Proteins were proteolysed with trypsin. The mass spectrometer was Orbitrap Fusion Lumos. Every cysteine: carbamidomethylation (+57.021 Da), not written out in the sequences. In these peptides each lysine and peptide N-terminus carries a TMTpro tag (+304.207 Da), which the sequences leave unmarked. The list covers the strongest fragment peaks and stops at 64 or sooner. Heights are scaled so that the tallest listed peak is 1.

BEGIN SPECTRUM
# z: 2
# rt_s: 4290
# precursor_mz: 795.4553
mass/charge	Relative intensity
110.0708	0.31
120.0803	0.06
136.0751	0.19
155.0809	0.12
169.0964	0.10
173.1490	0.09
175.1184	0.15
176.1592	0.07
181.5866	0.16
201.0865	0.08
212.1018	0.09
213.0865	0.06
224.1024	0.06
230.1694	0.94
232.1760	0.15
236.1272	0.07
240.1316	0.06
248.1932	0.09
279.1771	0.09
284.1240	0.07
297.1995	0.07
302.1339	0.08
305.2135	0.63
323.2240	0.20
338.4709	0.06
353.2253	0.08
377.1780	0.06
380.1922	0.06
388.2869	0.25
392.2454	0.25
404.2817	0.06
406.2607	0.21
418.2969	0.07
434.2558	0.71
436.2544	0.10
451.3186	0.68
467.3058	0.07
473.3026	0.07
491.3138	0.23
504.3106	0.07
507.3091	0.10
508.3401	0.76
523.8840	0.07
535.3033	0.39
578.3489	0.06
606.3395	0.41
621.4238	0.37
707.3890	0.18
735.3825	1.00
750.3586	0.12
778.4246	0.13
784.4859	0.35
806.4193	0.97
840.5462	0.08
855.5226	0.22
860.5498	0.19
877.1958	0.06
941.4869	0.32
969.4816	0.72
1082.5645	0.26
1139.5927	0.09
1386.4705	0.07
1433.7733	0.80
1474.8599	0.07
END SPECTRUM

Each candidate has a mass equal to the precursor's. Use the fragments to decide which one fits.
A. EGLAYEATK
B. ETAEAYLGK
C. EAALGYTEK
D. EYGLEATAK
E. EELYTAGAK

B fits best. For the b and y ions, the match counts are 3 for A, 13 for B, 3 for C, 3 for D and 3 for E.

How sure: 99%
Fragment ions: Y immonium 136.0751, internal AE 201.0865, internal TAE-H2O 284.1240, internal TAE 302.1339, intact tag 305.2135, a1 406.2607, b1 434.2558, y1 451.3186, y2-NH3 491.3138, a2 507.3091, y2 508.3401, b2 535.3033, a3 578.3489, b3 606.3395, y3 621.4238, a4 707.3890, b4 735.3825, a5 778.4246, y4 784.4859, b5 806.4193, y5 855.5226, a6 941.4869, b6 969.4816, b7 1082.5645, b8 1139.5927